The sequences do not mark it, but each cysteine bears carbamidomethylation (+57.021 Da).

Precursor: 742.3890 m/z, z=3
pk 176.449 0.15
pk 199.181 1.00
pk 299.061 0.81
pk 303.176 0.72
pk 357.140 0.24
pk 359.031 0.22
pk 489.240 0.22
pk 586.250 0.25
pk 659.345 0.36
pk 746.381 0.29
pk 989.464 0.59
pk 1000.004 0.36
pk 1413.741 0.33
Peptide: IIPGDSTQPKAKGDASAVADGAR
Confidence in the match: probable, 90%
Mods: none | Formula: C93H157N29O34 | Error: +0.2 ppm | Explained intensity: 72% | Bond coverage: 6 of 22 | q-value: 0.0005 | Order taken from the database: I1-Q8, P9-K12, G13-A15, A17-V18, A19-D20, G21-R23
Fragment annotation:
mz,ion
303.176,y3
489.240,y5
659.345,y7
746.381,y8
989.464,y11
1413.741,y15
199.181,a2
357.140,internal PGDS
586.250,internal PGDSTQ

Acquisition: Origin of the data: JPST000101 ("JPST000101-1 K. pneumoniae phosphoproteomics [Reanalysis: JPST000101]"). Sample source (organism): Klebsiella pneumoniae. Conditions of this sample: extract: phosphopeptide enrichment. Proteolysis: trypsin. Recorded on TripleTOF 5600.